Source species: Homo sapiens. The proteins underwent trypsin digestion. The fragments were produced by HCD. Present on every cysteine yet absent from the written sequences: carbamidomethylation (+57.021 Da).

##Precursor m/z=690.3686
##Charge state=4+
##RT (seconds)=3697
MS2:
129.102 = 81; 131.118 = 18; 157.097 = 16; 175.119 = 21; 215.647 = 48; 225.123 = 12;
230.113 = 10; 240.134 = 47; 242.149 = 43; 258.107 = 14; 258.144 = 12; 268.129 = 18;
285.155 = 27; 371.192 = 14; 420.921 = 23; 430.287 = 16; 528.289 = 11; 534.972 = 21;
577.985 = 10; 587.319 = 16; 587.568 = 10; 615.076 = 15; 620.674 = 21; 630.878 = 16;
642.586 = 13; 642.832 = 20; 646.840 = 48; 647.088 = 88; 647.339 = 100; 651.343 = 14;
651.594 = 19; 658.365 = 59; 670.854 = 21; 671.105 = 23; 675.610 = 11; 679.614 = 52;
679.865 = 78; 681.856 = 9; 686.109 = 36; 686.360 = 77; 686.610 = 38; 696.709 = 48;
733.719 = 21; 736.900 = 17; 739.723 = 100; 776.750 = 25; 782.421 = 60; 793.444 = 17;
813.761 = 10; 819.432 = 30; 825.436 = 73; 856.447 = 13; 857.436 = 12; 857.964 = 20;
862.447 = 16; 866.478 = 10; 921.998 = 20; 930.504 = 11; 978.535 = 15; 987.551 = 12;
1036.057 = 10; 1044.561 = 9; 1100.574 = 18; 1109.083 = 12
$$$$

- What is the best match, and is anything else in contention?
  [Carbamyl]-LQEKEDLQELNDRLAVYIDRVR (0.99)

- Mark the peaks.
  129.102 (a1), 157.097 (b1), 175.119 (y1), 215.647 (y3(2+)), 230.113 (internal QE-CO), 240.134 (internal EK-H2O), 242.149 (internal LQ), 258.107 (internal QE), 258.144 (internal EK), 268.129 (b2-NH3), 285.155 (b2), 371.192 (internal LQE), 420.921 (y10(3+)), 430.287 (y3), 528.289 (y4-NH3), 534.972 (y13(3+)), 577.985 (y14(3+)), 620.674 (y15(3+)), 630.878 (y10(2+)), 651.343 (y21(4+)), 651.594 (y21(4+) 13C), 658.365 (y16(3+)), 686.109 (parent-NH3(4+)), 686.360 (parent-NH3(4+) 13C), 686.610 (parent-NH3(4+) 13C2), 696.709 (y17(3+)), 736.900 (y12-NH3(2+)), 739.723 (y18(3+)), 782.421 (y19(3+)), 793.444 (y13-NH3(2+)), 825.436 (y20(3+)), 857.964 (y14-NH3(2+)), 866.478 (y14(2+)), 921.998 (y15-NH3(2+)), 930.504 (y15(2+)), 978.535 (y16-NH3(2+)), 1036.057 (y17-NH3(2+)), 1044.561 (y17(2+)), 1100.574 (y18-NH3(2+)), 1109.083 (y18(2+))